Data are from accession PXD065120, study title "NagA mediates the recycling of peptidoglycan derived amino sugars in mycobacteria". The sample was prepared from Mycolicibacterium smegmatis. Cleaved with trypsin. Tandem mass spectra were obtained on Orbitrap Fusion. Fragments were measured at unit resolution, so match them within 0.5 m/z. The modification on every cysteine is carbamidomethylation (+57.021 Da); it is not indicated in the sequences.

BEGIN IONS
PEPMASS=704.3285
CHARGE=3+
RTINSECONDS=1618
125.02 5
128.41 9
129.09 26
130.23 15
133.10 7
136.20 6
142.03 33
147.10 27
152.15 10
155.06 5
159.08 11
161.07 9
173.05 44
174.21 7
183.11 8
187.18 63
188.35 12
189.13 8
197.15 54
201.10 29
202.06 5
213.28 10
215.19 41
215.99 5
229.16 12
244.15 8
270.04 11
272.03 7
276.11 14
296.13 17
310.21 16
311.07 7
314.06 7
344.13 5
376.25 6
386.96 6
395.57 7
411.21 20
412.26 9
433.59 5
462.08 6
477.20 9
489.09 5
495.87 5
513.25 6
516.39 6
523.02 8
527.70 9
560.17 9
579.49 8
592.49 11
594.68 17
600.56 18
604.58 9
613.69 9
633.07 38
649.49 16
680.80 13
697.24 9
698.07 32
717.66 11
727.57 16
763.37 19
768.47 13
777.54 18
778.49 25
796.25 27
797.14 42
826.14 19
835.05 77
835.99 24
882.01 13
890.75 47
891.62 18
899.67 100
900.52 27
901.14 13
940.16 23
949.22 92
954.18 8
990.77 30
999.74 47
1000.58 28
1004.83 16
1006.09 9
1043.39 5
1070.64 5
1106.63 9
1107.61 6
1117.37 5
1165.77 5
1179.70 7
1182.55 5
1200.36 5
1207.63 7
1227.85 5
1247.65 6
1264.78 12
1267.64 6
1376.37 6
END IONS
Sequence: ITVEDCEGTHDRVSTTYK
Match confidence: confident
Other possibilities: none close
Monoisotopic mass: 2109.9637 Da | Precursor error: -0.0 ppm | Cleavages seen: 12 of 17 | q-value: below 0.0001 | Organism: Mycolicibacterium smegmatis | Observed mass: 2109.964 Da
Peak labels:
899.67: y15^2+
949.22: y16^2+
835.05: y14^2+
187.18: a2
197.15: b2-H2O
999.74: y17^2+
215.19: b2
633.07: y11^2+ or y16^3+
147.10: y1
129.09: y1-H2O
411.21: y3
777.54: y13^2+
296.13: b3-H2O
310.21: y2
768.47: y13-H2O^2+
1264.78: y11
697.24: y12^2+
604.58: y10^2+
1106.63: y9
314.06: b3
1207.63: y10
136.20: imm Y
1247.65: y11-NH3
1107.61: y9 isotope